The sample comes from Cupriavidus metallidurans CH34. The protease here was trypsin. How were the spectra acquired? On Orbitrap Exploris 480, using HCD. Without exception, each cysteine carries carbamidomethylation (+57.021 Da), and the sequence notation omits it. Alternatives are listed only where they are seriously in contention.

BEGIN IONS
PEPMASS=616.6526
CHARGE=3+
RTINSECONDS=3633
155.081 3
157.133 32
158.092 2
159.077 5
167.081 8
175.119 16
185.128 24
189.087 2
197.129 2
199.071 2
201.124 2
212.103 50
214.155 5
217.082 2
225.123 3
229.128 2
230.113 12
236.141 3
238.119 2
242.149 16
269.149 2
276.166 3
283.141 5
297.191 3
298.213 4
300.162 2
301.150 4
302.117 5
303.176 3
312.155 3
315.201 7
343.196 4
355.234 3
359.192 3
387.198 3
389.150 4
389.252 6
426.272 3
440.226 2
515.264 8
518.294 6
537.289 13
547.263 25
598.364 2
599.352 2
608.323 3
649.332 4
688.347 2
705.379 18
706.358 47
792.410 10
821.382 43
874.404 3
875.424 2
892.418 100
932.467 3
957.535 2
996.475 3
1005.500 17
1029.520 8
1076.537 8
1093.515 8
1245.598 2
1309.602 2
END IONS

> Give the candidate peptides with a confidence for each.
ALLQISEPGM[+15.9949]SPAPHQR - very strong

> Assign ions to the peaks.
157.133: a2 | 547.263: y10++ | 185.128: b2 | 705.379: y6 | 175.119: y1 | 537.289: y4 | 792.410: y7 | 515.264: y10-CH4SO++ | 1093.515: y10 | 1029.520: y10-CH4SO | 302.117: internal PGM[+15.9949] | 298.213: b3 | 389.150: internal PGM[+15.9949]S | 426.272: b4 | 996.475: y9 | 932.467: y9-CH4SO | 608.323: y5 | 355.234: internal LLQ | 303.176: y2 | 269.149: y4++ | 1245.598: y12-CH4SO | 158.092: y1-NH3 | 1309.602: y12 | 688.347: y6-NH3

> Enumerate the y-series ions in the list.
y1, y2, y4, y5, y6, y7, y9, y10 and y12.

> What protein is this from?
Chaperone protein HscA homolog (hscA, Q1LPL1), residues 2 to 18.